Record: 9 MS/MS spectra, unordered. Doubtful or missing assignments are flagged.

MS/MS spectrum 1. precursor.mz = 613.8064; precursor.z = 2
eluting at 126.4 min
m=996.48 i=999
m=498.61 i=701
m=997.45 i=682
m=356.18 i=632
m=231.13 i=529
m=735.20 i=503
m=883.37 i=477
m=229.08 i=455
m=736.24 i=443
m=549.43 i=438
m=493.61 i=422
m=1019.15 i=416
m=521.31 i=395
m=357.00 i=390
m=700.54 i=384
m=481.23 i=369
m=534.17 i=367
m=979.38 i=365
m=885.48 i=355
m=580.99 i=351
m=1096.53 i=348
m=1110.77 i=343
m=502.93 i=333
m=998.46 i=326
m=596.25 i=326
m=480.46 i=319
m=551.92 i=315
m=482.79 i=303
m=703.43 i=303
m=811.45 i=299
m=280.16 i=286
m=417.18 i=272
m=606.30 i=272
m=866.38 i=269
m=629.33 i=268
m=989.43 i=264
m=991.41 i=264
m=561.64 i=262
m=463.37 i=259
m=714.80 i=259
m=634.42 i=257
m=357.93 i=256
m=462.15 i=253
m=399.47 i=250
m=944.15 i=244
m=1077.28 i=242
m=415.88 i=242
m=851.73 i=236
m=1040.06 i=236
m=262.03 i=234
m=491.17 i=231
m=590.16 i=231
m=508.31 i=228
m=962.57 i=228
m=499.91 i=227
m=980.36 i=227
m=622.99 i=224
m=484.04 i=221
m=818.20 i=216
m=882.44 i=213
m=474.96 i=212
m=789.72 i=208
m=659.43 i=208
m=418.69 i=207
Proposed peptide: LDFSTGNFNVL, 99%
Molecular formula: C56H83N13O18 | Explained intensity: 19% | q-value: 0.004
Fragment assignments: y2 = 231.13 | y5 = 606.30 | y9 = 998.46 | b2 = 229.08 | b7 = 735.20 | b8 = 882.44 | b9 = 996.48 | b9 isotope = 997.45

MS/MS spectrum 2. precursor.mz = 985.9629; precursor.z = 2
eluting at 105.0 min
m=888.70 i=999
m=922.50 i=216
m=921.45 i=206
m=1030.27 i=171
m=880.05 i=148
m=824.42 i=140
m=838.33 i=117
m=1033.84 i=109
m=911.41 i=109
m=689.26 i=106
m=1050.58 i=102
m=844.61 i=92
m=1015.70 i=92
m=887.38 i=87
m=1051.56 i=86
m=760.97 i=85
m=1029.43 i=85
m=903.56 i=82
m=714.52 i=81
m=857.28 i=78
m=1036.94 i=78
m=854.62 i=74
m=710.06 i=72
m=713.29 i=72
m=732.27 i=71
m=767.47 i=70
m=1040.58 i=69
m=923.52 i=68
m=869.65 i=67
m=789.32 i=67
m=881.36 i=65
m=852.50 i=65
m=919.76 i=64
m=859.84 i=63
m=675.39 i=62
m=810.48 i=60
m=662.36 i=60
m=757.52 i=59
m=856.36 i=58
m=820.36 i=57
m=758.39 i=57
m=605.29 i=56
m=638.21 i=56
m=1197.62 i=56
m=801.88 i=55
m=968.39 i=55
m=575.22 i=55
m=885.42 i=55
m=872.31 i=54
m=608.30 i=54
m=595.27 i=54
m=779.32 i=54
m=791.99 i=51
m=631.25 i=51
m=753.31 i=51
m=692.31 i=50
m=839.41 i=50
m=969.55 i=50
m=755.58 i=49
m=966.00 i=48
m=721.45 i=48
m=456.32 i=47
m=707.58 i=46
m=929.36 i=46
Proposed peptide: SIFSGIGSTAEPVSQSTTSD, 60%
Fragment assignments: y6 = 638.21 | y8 = 824.42 | y9 = 921.45 | b6 = 605.29 | b7 = 662.36 | b10-H2O = 903.56 | a8 = 721.45 | b11 or y10 = 1050.58

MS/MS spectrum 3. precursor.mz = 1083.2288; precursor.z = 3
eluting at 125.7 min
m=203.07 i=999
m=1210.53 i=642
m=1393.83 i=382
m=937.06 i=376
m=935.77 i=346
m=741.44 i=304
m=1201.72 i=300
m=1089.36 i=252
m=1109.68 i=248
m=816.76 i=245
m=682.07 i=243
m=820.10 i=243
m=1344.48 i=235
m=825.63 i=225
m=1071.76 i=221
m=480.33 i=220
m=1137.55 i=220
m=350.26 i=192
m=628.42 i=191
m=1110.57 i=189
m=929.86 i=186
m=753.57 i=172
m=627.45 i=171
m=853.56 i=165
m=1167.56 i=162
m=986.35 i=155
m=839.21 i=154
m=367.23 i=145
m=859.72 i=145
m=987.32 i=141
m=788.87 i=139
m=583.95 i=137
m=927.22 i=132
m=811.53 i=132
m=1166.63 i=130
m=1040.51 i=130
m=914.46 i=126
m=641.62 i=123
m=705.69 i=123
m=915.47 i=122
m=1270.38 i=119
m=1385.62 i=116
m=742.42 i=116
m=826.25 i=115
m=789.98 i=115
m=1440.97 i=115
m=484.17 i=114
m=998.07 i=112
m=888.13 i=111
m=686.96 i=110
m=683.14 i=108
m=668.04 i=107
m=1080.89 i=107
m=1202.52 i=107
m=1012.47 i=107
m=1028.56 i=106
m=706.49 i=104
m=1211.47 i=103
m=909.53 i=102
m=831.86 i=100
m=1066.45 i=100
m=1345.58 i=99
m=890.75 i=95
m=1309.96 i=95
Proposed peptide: NQQLKEPEAAGPVGTEPTVETLEPLGVLFPS, 90%
Molecular formula: C145H231N35O49 | Explained intensity: 36% | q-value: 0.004
Fragment assignments: y2 = 203.07 | y3 = 350.26 | y10 = 1071.76 | b6 = 741.44 | b10 = 1109.68 | b11 = 1166.63 | b11 2+ = 583.95 | b13 2+ = 682.07 | b16 2+ = 825.63 | b21 2+ = 1089.36 | b23 2+ = 1210.53 | y8-H2O = 811.53 | b28-H2O 2+ = 1440.97 | b4 or b8 2+ = 484.17 | b6 isotope = 742.42 | b10 isotope = 1110.57

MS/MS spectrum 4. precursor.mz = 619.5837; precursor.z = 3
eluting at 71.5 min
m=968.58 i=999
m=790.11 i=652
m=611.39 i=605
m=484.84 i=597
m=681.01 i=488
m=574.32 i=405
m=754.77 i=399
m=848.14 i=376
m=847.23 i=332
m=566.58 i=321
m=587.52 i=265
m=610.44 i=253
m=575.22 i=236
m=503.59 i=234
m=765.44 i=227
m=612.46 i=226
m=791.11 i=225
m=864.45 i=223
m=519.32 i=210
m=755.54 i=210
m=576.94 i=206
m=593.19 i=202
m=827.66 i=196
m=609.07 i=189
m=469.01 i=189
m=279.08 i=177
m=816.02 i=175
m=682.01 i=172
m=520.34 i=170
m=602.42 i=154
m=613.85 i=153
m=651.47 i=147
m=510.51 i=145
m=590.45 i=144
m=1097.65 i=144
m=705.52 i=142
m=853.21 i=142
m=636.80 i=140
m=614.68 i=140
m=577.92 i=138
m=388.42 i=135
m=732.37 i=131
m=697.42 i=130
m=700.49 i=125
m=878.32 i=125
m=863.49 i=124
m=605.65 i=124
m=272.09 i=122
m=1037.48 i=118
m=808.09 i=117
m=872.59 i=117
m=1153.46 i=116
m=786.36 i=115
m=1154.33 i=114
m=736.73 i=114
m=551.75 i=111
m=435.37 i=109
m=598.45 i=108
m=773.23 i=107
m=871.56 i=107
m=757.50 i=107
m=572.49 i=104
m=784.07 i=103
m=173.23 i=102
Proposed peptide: YDAFGEDSSSAMGVENR with a sodium ion in place of a proton (+21.982 Da) (unlocalised), 90%
Fragment assignments: y5 = 574.32 | y6 = 705.52 | y8 = 863.49 | y10 = 1037.48 | y10 2+ = 519.32 | y13 2+ = 681.01 | y14 2+ = 754.77 | y15 2+ = 790.11 | y16 2+ = 847.23 | b2 = 279.08 | y2-NH3 = 272.09 | y11 2+ or b11 2+ = 576.94 | precursor-H2O 3+ = 613.85

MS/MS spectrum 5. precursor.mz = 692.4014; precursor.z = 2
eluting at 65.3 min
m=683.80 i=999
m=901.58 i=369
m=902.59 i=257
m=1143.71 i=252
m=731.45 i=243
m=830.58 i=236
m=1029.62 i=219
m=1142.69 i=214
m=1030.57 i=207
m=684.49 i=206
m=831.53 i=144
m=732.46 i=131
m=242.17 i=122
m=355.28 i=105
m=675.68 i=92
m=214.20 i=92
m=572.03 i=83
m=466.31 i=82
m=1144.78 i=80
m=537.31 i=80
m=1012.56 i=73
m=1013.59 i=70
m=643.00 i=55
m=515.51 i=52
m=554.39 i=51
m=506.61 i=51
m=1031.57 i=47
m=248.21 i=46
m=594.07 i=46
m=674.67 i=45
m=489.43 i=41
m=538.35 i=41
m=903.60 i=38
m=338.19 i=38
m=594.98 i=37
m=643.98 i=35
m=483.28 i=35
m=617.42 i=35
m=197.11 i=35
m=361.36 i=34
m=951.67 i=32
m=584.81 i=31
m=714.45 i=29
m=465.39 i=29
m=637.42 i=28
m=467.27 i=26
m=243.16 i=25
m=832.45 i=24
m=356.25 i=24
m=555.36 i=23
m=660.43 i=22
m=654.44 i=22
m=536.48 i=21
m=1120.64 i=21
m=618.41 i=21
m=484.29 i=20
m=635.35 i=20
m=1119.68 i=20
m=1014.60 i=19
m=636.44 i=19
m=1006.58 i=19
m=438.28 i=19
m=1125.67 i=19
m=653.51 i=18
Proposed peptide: QLLQAVNQQLTK, 99%
Molecular formula: C60H106N18O19 | Explained intensity: 71% | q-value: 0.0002
Fragment assignments: y2 = 248.21 | y3 = 361.36 | y4 = 489.43 | y5 = 617.42 | y6 = 731.45 | y7 = 830.58 | y8 = 901.58 | y9 = 1029.62 | y9 2+ = 515.51 | y10 = 1142.69 | y10 2+ = 572.03 | b2 = 242.17 | b3 = 355.28 | b4 = 483.28 | b5 = 554.39 | b6 = 653.51 | y6-NH3 = 714.45 | y9-NH3 = 1012.56 | y10-NH3 = 1125.67 | b3-NH3 = 338.19 | b4-H2O = 465.39 | b4-NH3 = 466.31 | b5-H2O = 536.48 | b5-NH3 = 537.31 | b6-H2O = 635.35 | b9-NH3 = 1006.58 | b10-NH3 = 1119.68 | a2 = 214.20 | precursor-H2O 2+ = 683.80 | b3 isotope = 356.25 | b4-NH3 isotope = 467.27 | b5 isotope = 555.36 | y6 isotope = 732.46 | y7 isotope = 831.53 | y8 isotope = 902.59

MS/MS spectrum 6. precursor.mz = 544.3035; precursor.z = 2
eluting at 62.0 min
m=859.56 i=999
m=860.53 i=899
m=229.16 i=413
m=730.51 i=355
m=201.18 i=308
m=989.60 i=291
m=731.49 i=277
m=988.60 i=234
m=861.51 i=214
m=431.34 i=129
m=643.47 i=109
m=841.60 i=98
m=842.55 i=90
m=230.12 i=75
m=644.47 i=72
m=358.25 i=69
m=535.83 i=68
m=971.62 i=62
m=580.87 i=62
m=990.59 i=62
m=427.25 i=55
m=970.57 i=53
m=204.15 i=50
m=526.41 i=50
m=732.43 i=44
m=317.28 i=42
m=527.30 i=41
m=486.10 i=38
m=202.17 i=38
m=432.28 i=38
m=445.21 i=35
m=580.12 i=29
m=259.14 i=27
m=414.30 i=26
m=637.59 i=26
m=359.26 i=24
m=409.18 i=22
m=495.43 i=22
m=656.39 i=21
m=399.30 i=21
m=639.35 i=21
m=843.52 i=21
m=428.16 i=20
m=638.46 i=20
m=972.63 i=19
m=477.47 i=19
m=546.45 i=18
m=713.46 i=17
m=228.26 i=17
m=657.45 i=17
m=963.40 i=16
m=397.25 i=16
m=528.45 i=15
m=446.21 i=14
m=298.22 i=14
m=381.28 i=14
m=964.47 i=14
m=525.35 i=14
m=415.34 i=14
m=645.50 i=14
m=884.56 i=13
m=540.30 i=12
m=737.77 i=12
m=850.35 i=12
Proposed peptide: VEESVLNLGK, 99%
Molecular formula: C47H82N12O17 | Explained intensity: 53% | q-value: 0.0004
Fragment assignments: y2 = 204.15 | y3 = 317.28 | y4 = 431.34 | y6 = 643.47 | y7 = 730.51 | y8 = 859.56 | y9 = 988.60 | b2 = 229.16 | b3 = 358.25 | b4 = 445.21 | b8 = 884.56 | y4-NH3 = 414.30 | y8-H2O = 841.60 | y9-H2O = 970.57 | y9-NH3 = 971.62 | b4-H2O = 427.25 | b6-H2O = 639.35 | a2 = 201.18 | b3 isotope = 359.26 | b4-H2O isotope = 428.16 | y4 isotope = 432.28 | b4 isotope = 446.21 | y9-NH3 isotope = 972.63

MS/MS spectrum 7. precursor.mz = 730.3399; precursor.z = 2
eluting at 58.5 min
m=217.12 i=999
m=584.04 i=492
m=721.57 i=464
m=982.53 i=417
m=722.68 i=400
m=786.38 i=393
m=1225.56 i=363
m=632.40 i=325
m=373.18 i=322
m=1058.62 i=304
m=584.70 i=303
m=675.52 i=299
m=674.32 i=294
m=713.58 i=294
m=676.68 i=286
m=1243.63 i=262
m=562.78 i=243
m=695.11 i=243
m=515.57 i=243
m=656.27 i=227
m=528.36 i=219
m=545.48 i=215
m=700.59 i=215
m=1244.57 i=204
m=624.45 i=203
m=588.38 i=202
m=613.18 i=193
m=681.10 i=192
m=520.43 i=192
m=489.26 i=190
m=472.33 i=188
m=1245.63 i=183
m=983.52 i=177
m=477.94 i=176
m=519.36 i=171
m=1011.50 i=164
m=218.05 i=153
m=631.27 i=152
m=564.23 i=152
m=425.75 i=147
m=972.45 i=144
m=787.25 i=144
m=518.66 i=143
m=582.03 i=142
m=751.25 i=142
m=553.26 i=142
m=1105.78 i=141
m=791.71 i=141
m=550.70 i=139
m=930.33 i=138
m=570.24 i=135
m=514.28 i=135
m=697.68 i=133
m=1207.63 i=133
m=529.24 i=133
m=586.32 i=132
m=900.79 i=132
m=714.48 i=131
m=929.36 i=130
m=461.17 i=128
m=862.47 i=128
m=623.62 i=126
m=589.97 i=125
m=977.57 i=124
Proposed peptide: TVDSQGPTPVC[Carbamidomethyl]TPT, 70%
Fragment assignments: y2 = 217.12 | y6 = 674.32 | y9 = 929.36 | b6 = 588.38 | b8 = 786.38 | b10 = 982.53 | b12 = 1243.63 | y6-H2O = 656.27 | b5-NH3 = 514.28 | b6-H2O = 570.24 | b12-H2O = 1225.56 | precursor-H2O 2+ = 721.57 | b8 isotope = 787.25 | b10 isotope = 983.52 | b12 isotope = 1244.57

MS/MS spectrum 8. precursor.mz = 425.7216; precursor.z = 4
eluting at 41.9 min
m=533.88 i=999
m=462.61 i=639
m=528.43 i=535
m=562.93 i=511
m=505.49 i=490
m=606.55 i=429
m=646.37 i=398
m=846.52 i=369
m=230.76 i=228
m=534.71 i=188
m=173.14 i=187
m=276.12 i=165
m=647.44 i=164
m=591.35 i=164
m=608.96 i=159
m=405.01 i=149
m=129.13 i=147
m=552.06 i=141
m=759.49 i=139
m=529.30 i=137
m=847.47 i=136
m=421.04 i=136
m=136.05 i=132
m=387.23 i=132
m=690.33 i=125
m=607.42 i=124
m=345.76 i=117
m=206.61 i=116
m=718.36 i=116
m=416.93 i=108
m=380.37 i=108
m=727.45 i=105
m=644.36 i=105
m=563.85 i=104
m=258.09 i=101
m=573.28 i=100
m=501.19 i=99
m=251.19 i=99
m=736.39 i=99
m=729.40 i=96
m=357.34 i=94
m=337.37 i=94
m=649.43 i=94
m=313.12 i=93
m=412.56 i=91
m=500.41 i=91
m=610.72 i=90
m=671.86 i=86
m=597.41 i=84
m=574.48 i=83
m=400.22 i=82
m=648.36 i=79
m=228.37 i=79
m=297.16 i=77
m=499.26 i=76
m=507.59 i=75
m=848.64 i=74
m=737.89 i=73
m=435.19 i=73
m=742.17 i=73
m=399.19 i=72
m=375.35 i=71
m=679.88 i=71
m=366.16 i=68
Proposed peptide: VKEMSDYSLLKEEK with an M+1 precursor, 99%
Molecular formula: C74H123N17O26S | Explained intensity: 48% | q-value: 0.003
Fragment assignments: y2 = 276.12 | y5 = 646.37 | y6 = 759.49 | y6 2+ = 380.37 | y7 = 846.52 | y8 2+ = 505.49 | y9 2+ = 562.93 | y10 2+ = 606.55 | y11 2+ = 671.86 | y12 2+ = 736.39 | y13 3+ = 533.88 | b2 = 228.37 | b3 = 357.34 | b6 = 690.33 | b6 2+ = 345.76 | y1-H2O = 129.13 | y3-H2O = 387.23 | precursor-H2O 4+ = 421.04 | immonium Y = 136.05 | y5 isotope = 647.44 | y7 isotope = 847.47

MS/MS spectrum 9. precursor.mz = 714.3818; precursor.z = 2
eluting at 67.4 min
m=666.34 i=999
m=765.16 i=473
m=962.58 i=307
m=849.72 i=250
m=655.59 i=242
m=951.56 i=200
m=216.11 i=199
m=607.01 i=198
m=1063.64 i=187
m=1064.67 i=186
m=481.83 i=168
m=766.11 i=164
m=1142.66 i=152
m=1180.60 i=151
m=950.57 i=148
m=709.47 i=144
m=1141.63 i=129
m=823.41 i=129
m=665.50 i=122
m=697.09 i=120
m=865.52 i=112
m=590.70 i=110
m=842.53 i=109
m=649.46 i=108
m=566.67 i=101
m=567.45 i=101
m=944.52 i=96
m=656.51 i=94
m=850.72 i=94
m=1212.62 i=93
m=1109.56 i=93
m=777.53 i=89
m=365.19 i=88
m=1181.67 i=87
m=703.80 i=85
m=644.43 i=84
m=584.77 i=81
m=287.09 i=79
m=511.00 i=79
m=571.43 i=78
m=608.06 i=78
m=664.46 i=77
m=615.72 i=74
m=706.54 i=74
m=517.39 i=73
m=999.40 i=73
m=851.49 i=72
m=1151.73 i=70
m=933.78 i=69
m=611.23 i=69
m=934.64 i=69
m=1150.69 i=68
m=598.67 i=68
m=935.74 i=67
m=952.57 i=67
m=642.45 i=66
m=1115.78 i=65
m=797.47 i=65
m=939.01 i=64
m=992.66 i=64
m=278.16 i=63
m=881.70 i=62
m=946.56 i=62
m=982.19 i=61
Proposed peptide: SQAPEKPLVISQM, 99%
Molecular formula: C62H106N16O20S | Explained intensity: 16% | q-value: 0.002
Fragment assignments: y2 = 278.16 | y3 = 365.19 | y10 = 1141.63 | y10 2+ = 571.43 | y11 = 1212.62 | y11 2+ = 607.01 | b2 = 216.11 | b3 = 287.09 | b9 = 950.57 | b10 = 1063.64 | b11 = 1150.69

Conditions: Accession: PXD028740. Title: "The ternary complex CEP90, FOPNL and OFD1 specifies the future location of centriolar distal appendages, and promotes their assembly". Taxonomy: Homo sapiens. BioID proximity labelling with FOPNL as bait was used to find proteins near the centrosomal pool of FOPNL in human cells. Centrosome-nucleus complexes from Flp-In HEK293 cells expressing myc-BirA-FOPNL or myc-BirA alone were purified on streptavidin and analysed by label-free LC-MS/MS, with 2 and 3 replicates respectively. Sample details: strain: HEK293 Flp-In T-REx; material: centrosome-nucleus complexes; extract: streptavidin pull-down (BioID). Peptides were generated by digestion with trypsin. The spectra come from Orbitrap Fusion, and fragmentation was by CID. Fragment masses are of low resolution, good to about 0.5 m/z.